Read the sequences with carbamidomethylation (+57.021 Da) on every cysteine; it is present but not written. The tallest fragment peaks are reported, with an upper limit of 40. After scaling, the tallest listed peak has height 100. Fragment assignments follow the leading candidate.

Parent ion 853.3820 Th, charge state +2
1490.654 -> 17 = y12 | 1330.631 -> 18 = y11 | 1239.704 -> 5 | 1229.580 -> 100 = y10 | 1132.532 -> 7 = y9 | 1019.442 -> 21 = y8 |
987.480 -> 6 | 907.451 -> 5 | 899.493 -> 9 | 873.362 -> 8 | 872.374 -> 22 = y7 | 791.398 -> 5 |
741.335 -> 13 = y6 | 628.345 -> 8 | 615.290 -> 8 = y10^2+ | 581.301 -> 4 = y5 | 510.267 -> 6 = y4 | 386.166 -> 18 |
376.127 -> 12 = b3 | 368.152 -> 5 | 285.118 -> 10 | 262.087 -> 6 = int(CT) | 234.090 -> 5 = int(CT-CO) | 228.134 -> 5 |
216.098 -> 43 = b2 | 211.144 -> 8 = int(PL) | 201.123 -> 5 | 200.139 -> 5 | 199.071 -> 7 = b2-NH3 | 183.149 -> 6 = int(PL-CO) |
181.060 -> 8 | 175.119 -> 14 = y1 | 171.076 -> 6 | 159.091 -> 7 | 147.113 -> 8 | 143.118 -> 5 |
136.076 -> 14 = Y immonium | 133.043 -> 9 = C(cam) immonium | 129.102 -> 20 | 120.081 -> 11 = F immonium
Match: SQCTPLFMCAYTAR
Est. probability: 99%
Modified residues: only the fixed ones; Molecular formula: C72H112N20O22S3; Monoisotopic mass: 1704.7422 Da; Precursor mass error: +4.2 ppm; Matched intensity: 71%; Backbone bonds with an ion: 10 of 13; Protein: Probable methylthioribulose-1-phosphate dehydratase (A0A7M6UC83); Position in protein: 92-105; Taxon: Nasonia vitripennis; Order not fixed by the main ion series: S1-Q2, Y11-A13

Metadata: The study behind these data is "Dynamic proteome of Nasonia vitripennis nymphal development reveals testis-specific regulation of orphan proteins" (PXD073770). Sample from Nasonia vitripennis. Cleavage enzyme: trypsin. Data acquired on Q Exactive HF.